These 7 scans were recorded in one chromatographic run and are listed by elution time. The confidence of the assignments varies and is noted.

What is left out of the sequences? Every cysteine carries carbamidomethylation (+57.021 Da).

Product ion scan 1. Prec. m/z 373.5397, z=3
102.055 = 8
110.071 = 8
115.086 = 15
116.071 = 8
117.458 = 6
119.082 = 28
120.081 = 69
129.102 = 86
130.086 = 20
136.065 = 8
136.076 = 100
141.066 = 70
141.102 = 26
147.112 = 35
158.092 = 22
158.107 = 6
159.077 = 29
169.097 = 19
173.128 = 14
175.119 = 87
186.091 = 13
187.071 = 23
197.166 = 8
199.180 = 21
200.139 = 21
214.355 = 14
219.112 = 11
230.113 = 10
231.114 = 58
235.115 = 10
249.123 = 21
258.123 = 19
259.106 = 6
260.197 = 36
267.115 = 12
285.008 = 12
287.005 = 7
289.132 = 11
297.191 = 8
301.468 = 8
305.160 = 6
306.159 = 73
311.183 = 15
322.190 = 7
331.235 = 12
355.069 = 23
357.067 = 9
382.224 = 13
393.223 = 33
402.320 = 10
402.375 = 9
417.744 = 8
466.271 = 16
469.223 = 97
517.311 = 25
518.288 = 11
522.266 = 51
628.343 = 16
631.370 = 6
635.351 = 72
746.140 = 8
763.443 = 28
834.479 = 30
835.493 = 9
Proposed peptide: ADPAKIEAFR selected as M+1
Probability: 99%
Mods: none
Cleavages seen: 8 of 9
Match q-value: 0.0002
Precursor neutral mass: 1117.597 Da (M+1 peak)
Matched peaks: imm E (102.055) | imm F (120.081) | y1-NH3 (158.092) | a2 (159.077) | y1 (175.119) | b2 (187.071) | internal-PAK (297.191) | y2-NH3 (305.160) | y8+++ (311.183) | y2 (322.190) | y6++ (382.224) | y3 (393.223) | y7++ (417.744) | y8++ (466.271) | y4 (522.266) | y5 (635.351) | y6 (763.443) | y7 (834.479)

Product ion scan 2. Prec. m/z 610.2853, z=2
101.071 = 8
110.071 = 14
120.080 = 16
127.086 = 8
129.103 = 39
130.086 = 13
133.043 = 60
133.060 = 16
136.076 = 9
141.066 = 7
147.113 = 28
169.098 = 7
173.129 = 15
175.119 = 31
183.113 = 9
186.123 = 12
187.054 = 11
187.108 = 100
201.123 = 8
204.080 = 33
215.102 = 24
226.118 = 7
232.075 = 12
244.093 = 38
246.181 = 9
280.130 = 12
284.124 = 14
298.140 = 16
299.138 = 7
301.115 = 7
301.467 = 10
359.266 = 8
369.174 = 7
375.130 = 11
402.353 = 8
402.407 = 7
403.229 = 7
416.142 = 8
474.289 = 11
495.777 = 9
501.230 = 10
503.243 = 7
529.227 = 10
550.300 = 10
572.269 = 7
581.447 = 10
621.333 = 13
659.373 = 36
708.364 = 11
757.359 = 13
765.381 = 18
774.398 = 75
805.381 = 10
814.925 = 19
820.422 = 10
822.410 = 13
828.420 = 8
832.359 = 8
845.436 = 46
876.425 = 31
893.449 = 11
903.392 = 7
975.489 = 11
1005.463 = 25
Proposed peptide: DVCAN[Deamidated]GQDLVK
Probability: 99%
Mods: deamidation on N5
Error: +0.8 ppm
Cleavages seen: 8 of 10
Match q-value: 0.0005
Source protein: Spectrin alpha chain, non-erythrocytic 1 (SPTAN1, A0A0B8RZ36)
Protein positions: 1908-1918
Protein's organism: Sus scrofa
Precursor neutral mass: 1218.556 Da
Matched peaks: imm Q (101.071) | y1-H2O (129.103) | y1-NH3 (130.086) | imm C(cam) (133.043) | y1 (147.113) | a2 (187.108) | b2 (215.102) | internal-AN[Deamidated]G (244.093) | y2 (246.181) | internal-N[Deamidated]GQ (301.115) | y3 (359.266) | b3 (375.130) | internal-N[Deamidated]GQD (416.142) | y4 (474.289) | y9++ (503.243) | y6 (659.373) | y7-NH3 (757.359) | y7 (774.398) | y8-NH3 (828.420) | y8 (845.436) | y9 (1005.463)

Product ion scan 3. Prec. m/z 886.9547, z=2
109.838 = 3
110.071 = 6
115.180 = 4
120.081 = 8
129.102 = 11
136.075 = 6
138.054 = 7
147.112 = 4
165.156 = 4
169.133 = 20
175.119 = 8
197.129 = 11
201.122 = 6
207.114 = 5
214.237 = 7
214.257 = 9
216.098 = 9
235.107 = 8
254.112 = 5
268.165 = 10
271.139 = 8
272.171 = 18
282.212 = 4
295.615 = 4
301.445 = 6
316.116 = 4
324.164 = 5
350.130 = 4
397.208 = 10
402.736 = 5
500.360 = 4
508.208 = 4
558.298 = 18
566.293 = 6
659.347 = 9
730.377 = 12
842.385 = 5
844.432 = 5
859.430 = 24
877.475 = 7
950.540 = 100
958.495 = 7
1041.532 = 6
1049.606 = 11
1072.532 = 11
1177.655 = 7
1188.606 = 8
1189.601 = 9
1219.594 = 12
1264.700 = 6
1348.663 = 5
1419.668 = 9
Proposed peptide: SFDSASQVPSPAAAAIPR selected as M+1
Probability: 90%
Mods: none
Cleavages seen: 8 of 17
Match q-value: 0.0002
Precursor neutral mass: 1771.895 Da (M+1 peak)
Matched peaks: imm F (120.081) | y1 (175.119) | a2 (207.114) | b2 (235.107) | y2 (272.171) | b3 (350.130) | b5 (508.208) | y10 (950.540) | y11 (1049.606) | y12 (1177.655) | y13 (1264.700)

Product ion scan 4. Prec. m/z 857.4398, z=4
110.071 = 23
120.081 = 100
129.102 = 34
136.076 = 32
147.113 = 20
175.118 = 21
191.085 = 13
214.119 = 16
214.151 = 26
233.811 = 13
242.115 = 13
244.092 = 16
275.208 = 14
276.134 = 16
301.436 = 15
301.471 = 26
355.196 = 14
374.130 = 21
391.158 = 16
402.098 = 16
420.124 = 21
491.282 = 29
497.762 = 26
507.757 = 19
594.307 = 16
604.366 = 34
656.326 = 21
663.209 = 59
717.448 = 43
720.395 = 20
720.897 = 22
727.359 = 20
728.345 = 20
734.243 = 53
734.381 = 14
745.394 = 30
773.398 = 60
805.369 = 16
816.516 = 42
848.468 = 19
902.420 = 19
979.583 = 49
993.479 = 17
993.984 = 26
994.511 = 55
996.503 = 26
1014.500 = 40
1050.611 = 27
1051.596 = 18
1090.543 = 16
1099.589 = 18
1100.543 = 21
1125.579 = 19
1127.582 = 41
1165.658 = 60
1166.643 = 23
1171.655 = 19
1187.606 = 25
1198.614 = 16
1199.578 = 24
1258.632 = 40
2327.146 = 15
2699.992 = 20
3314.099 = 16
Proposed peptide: SMIERGVPGSIVNVSSMVSHVTYPGLAAYSSTK selected as M+2
Probability: 85%
Mods: none
Cleavages seen: 9 of 32
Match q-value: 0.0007
Source protein: Carbonyl reductase [NADPH] 2 (CBR2, Q29529)
Protein positions: 121-153
Protein's organism: Sus scrofa
Precursor neutral mass: 3425.730 Da (M+2 peak)
Matched peaks: imm H (110.071) | y1-H2O (129.102) | imm Y (136.076) | y1 (147.113) | a2 (191.085) | internal-PGS (242.115) | internal-PGSI (355.196) | y10++ (497.762) | b10++ (507.757) | y6 (656.326) | b14++ (720.395) | b14++ 13C (720.897) | y7 (727.359) | b7 (773.398) | y19++ (993.479) | y19++ 13C (993.984) | y10 (994.511) | b10-H2O (996.503) | b10 (1014.500) | a11 (1099.589) | b22-H2O++ (1125.579) | b11 (1127.582) | y12 (1258.632)

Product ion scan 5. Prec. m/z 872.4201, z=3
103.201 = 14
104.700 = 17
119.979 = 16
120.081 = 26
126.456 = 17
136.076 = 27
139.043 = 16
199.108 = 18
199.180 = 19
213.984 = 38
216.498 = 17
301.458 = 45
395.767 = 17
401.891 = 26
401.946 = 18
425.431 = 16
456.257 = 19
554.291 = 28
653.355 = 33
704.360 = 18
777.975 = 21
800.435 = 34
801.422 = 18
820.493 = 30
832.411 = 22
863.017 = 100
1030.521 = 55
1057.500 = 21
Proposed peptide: VPAGSAAVFPCM[Oxidation]ASGYPTPDISWSK selected as M+3
Probability: 60%
Other possibilities: VPAGSAAVFP[Oxidation]CMASGYPTPDISWSK selected as M+3 (prob. 20%)
The doubt is over which residue is modified.
Precursor neutral mass: 2614.238 Da (M+3 peak)
Matched peaks, assuming the first: imm F (120.081) | imm Y (136.076) | b7 (554.291) | b8 (653.355) | b9 (800.435) | y7 (832.411) | y9 (1030.521) | b11 (1057.500)

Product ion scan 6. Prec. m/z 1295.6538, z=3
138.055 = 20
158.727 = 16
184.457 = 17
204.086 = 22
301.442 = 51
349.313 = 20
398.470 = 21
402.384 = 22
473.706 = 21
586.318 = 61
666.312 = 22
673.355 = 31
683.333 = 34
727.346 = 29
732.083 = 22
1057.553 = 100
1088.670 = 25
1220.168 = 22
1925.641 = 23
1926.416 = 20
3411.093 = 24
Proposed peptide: QSEPIQPVNTWEISSLPSTTVTSETLPSSLSPNVEK selected as M+2
Probability: 50%
Other possibilities: QSEPIQPVN[Deamidated]TWEISSLPSTTVTSETLPSSLSPNVEK selected as M+1 (prob. 5%)
Either deamidation, or the instrument picked a heavier isotope.
Precursor neutral mass: 3883.940 Da (M+2 peak)
Matched peaks, assuming the first: y5 (586.318) | b6-NH3 (666.312) | y6 (673.355) | b6 (683.333) | internal-PVNTWE (727.346) | y10 (1057.553)

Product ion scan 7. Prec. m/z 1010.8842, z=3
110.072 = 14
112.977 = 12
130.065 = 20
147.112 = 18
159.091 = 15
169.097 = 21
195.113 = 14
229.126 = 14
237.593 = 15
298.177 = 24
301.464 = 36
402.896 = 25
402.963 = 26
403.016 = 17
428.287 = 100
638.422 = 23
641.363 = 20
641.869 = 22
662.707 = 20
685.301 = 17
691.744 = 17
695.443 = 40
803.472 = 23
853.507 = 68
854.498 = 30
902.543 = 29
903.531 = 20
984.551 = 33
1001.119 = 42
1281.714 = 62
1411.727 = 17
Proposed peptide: GLTPLAHIVSWSQAGVEPSIMGTGPIPAIK selected as M+3
Probability: 90%
Mods: none
Cleavages seen: 9 of 29
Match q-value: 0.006
Source protein: Sterol O-acyltransferase 2 (ACAT2, A0A0B8RZS7)
Protein positions: 273-302
Protein's organism: Sus scrofa
Precursor neutral mass: 3029.631 Da (M+3 peak)
Matched peaks: imm H (110.072) | y1 (147.112) | imm W (159.091) | internal-PA (169.097) | internal-PSI (298.177) | y4 (428.287) | y6 (638.422) | y13++ (641.363) | y13++ 13C (641.869) | y7 (695.443) | b8 (803.472) | y9 (853.507) | b9 (902.543) | y10 (984.551) | y13 (1281.714)

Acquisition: Source species: Sus scrofa domesticus. The enzyme used for digestion was trypsin. MS/MS on Q Exactive HF, fragmentation by HCD.